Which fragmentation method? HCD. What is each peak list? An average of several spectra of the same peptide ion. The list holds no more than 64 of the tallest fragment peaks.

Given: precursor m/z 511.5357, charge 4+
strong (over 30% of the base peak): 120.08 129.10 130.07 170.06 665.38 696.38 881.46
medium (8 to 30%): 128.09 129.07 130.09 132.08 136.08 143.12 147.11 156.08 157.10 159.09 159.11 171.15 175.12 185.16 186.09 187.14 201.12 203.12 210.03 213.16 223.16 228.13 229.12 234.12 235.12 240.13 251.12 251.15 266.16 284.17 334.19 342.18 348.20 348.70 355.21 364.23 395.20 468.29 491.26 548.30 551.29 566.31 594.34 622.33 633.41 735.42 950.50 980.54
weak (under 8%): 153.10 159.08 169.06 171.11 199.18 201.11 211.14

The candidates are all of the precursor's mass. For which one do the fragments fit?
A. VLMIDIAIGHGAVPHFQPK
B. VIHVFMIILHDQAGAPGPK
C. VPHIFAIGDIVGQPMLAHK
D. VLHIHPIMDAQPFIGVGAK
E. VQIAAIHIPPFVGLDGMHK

VPHIFAIGDIVGQPMLAHK, listed as C.

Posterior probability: 0.99
Interpreted peaks:
y(1) 147.11
y(2) 284.17
y(3) 355.21
y(4) 468.29
y(6) 696.38
y(6)++ 348.70
y(8) 881.46
y(9) 980.54
b(3) 334.19
b(5) 594.34
b(6) 665.38
b(9) 950.50
y(1)-H2O 129.10
y(1)-NH3 130.09
y(2)-H2O 266.16
PML internal 342.18
PHI internal 348.20
PHIFA internal 566.31
imm. F 120.08